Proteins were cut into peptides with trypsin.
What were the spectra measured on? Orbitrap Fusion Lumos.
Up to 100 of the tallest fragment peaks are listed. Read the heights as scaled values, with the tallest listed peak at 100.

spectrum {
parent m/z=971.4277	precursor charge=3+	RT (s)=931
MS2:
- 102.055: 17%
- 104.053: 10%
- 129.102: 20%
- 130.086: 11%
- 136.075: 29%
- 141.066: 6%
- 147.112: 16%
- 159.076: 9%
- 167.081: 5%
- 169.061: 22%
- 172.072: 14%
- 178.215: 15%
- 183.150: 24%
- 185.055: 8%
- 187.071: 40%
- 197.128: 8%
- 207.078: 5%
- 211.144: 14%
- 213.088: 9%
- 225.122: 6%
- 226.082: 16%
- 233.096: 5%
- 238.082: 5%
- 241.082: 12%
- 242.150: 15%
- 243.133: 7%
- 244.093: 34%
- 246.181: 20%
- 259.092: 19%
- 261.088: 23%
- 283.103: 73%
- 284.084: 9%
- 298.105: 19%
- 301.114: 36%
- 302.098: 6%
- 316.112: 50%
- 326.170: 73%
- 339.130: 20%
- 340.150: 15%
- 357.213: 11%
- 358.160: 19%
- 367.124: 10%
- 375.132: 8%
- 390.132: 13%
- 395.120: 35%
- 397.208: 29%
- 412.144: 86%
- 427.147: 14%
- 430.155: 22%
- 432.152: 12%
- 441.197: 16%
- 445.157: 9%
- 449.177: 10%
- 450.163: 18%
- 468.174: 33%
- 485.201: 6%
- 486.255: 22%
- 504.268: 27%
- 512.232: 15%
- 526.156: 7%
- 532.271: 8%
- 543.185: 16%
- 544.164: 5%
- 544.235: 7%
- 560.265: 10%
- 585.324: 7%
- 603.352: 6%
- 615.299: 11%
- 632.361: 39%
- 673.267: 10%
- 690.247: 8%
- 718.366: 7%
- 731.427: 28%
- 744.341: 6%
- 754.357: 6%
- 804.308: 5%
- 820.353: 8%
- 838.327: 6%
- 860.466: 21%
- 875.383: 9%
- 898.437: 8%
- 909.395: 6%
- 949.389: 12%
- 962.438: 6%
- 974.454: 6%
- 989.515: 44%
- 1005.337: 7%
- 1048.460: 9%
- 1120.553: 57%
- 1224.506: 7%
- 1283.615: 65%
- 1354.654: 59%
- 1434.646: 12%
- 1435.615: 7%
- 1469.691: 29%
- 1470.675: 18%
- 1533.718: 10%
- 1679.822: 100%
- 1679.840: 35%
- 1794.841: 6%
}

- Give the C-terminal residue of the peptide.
  Lysine (K).

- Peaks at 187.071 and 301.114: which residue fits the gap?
  Subtraction gives 114.043, which matches the residue mass of asparagine (N) (114.043).

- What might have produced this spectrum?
  EGNEMEGEELDPLDAYMEEVKEEVK, probability 0.99

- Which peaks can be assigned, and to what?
  102.055	a1
104.053	imm(M)
129.102	y1-H2O
130.086	y1-NH3
136.075	imm(Y)
147.112	y1
159.076	a2
169.061	b2-H2O
172.072	int GN
183.150	int PL-CO
187.071	b2
211.144	int PL
213.088	int DP
225.122	int EL-H2O
226.082	int NE-H2O
233.096	int EM-CO
241.082	int EE-H2O
243.133	int EL
244.093	int NE
246.181	y2
259.092	int EE
261.088	int EM
283.103	b3-H2O
284.084	b3-NH3
298.105	int EGE-H2O
301.114	b3
316.112	int EGE
326.170	int LDP
340.150	int ELD-H2O
357.213	y3-H2O
358.160	int ELD
375.132	int NEM
390.132	int EME
397.208	int PLDA
412.144	b4-H2O
430.155	b4
432.152	int GNEM
441.197	int DPLD
445.157	int EGEE
486.255	y4-H2O
504.268	y4
543.185	b5-H2O
544.164	b5-NH3
632.361	y5
731.427	y6
860.466	y7
989.515	y8
1005.337	b9
1120.553	y9
1283.615	y10
1354.654	y11
1469.691	y12
1679.822	y14
1794.841	y15